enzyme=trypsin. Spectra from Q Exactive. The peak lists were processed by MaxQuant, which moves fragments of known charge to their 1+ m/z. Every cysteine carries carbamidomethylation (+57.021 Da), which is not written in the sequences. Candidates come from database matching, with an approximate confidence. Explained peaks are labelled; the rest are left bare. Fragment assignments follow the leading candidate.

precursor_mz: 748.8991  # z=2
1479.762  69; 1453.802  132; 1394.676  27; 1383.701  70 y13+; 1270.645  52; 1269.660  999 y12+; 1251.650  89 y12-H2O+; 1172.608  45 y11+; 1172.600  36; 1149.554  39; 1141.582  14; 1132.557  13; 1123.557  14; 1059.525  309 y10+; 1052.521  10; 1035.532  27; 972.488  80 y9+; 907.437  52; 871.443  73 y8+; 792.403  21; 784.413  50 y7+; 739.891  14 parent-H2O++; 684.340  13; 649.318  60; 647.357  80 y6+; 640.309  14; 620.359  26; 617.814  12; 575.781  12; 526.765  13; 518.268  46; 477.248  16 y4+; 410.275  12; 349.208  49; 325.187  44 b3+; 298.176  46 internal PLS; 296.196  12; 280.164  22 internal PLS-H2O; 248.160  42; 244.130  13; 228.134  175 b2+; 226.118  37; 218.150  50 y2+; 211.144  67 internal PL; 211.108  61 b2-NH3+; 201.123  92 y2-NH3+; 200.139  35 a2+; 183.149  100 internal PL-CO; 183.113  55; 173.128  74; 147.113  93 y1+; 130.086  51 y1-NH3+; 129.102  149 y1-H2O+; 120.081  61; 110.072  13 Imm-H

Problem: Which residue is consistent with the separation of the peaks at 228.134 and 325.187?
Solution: The spacing comes out at 97.053. That corresponds to proline (P), residue mass 97.053.

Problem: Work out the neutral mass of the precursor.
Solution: From (m/z − 1.00728) × 2 we get 1495.784 Da.

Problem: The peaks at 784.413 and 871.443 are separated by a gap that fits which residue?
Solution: Observed difference: 87.030. Matching residue: serine (S). Residue mass: 87.032.

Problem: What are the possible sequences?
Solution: LNPLSTSHGLQMAK
ID confidence: 99%
Next best: none

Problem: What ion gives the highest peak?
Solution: m/z 1269.660 represents y12+, namely the last 12 residues (PLSTSHGLQMAK), charge 1+.